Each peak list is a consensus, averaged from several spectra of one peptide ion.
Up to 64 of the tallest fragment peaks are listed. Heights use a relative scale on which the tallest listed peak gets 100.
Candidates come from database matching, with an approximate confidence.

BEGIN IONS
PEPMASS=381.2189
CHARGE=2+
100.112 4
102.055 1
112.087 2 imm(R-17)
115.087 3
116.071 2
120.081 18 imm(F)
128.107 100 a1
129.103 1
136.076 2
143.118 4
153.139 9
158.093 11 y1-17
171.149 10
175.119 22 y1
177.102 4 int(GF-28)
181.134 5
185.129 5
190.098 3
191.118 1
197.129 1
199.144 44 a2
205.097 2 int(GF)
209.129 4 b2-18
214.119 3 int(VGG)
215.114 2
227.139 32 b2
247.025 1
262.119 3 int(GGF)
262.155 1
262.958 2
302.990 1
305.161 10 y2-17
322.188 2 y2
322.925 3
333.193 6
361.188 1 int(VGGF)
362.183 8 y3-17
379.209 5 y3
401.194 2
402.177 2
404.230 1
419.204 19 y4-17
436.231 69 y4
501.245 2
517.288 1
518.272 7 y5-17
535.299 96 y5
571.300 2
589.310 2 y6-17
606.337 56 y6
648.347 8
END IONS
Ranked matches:
1) (+42.01)-IAVGGFR [0.99]
Modified residues: acetylation on the N-terminus
Elemental formula: C35H56N10O9
Theoretical neutral mass: 760.4232 Da
Explained intensity: 86%
Bonds covered: 6 of 6
Order not shown by the fragments: none

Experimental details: The sample is from Homo sapiens. Dissociation method: HCD.